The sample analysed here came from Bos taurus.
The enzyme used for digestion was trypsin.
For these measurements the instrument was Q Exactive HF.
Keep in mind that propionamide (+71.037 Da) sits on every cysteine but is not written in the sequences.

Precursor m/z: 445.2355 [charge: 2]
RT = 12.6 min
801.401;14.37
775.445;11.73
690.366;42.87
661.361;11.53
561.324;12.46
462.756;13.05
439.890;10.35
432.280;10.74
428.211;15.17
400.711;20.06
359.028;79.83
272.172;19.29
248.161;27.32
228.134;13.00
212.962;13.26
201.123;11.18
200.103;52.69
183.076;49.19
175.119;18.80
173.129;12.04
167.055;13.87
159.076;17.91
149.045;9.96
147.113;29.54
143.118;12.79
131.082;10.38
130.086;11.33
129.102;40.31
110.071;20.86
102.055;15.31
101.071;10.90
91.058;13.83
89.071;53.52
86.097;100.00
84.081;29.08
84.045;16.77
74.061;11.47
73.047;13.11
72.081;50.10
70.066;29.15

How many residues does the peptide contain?
8 residues in total.

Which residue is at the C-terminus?
Lysine, written K.

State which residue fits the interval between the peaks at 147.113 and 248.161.
With a residue mass of 101.048, threonine (T) matches the gap of 101.048.

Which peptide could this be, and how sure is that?
AQEEALTK (prob. 99%)

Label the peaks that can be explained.
86.097  L/I immonium
200.103  b2
183.076  b2-NH3
690.366  y6
129.102  y1-H2O
147.113  y1
84.081  K-NH3 immonium
248.161  y2
400.711  y7-H2O²⁺
84.045  E-H2O immonium
102.055  E immonium
801.401  y7-NH3
561.324  y5
74.061  T immonium
130.086  y1-NH3
101.071  Q immonium
432.280  y4

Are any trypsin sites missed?
Zero missed sites.